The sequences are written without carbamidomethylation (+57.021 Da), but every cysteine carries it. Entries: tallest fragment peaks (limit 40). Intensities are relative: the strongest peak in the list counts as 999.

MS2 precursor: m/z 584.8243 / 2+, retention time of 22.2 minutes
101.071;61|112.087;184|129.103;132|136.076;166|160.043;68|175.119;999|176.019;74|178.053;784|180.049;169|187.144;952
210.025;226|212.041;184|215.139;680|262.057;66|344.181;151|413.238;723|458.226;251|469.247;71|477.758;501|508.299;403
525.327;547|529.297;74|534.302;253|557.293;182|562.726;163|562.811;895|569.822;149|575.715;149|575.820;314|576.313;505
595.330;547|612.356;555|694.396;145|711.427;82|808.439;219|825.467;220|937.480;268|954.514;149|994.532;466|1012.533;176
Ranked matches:
- TLENVSPPRR (prob. 0.99)
PTMs: none
Error: -1.7 ppm
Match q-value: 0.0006
Protein: Fibronectin (FN1, P02751)
Measured neutral mass: 1167.634 Da
Peptide ends: one end was not made by the enzyme
Identified fragments:
101.071;61 (?)|112.087;184 (imm R-NH3)|129.103;132 (?)|136.076;166 (?)|160.043;68 (?)|175.119;999 (y1)|176.019;74 (?)|178.053;784 (?)|180.049;169 (?)|187.144;952 (a2)
210.025;226 (?)|212.041;184 (?)|215.139;680 (b2)|262.057;66 (?)|344.181;151 (b3)|413.238;723 (y7++)|458.226;251 (b4)|469.247;71 (y8-NH3++)|477.758;501 (y8++)|508.299;403 (y4-NH3)
525.327;547 (y4)|529.297;74 (a5)|534.302;253 (y9++)|557.293;182 (b5)|562.726;163 (?)|562.811;895 (?)|569.822;149 (?)|575.715;149 (?)|575.820;314 (prec-H2O++)|576.313;505 (prec-NH3++)
595.330;547 (y5-NH3)|612.356;555 (y5)|694.396;145 (y6-NH3)|711.427;82 (y6)|808.439;219 (y7-NH3)|825.467;220 (y7)|937.480;268 (y8-NH3)|954.514;149 (y8)|994.532;466 (b9)|1012.533;176 (?)

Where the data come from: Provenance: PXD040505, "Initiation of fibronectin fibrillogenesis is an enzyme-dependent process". Organism: Homo sapiens. The proteins had been digested by trypsin. Fragmentation: HCD.